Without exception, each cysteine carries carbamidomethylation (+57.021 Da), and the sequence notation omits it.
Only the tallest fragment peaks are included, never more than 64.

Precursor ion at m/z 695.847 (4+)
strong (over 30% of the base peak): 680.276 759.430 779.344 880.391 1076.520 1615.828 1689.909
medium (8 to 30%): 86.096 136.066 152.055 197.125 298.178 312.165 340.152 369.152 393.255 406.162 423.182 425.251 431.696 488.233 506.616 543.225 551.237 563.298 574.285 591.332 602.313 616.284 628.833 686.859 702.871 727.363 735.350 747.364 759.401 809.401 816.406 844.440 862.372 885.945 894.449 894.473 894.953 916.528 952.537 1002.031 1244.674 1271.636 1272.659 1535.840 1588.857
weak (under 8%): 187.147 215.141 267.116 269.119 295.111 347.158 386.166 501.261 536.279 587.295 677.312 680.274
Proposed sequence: M[+15.9949]FQQEVTITAPNGLHT[+79.9663]RPAAQFVK
Probability: 90%
Alternatives: -
Modifications: oxidation on M1 and phosphorylation on T16
Theoretical neutral mass: 2779.3517 Da
Cleavages seen: 10 of 23
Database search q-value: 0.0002
From protein: Phosphocarrier protein HPr (ptsH, P0AA06)
Residues: 1-24
Taxon: Escherichia coli
Measured neutral mass: 2779.359 Da
Fragment ions:
y3 +FVK 393.255
y3 2+ 197.125
y8 916.528
y12 2+ 702.871
y14 +PN 1615.828
y16 2+ +TA 894.449
b2 +M[+15.9949]F 295.111
b4 +QQ 551.237
b5 +E 680.274
b6 +V 779.344
b7 +T 880.391
y14-H3PO4 2+ 759.430
y15-H3PO4 1588.857
y16-H3PO4 1689.909
y16-NH3 2+ 885.945
y18-H3PO4 2+ 952.537
b7-H2O 862.372
b9-H2O 1076.520
a2 267.116
TI-CO internal 187.147
TI internal 215.141
QQE internal 386.166
imm. L/I 86.096
y16 2+ iso1 894.953

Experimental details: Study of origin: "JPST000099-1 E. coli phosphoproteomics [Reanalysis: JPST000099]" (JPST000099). The biological source of the sample is Escherichia coli. Recorded for this sample: extract: phosphopeptide enrichment. Protein digestion was performed with trypsin. Spectra from TripleTOF 5600.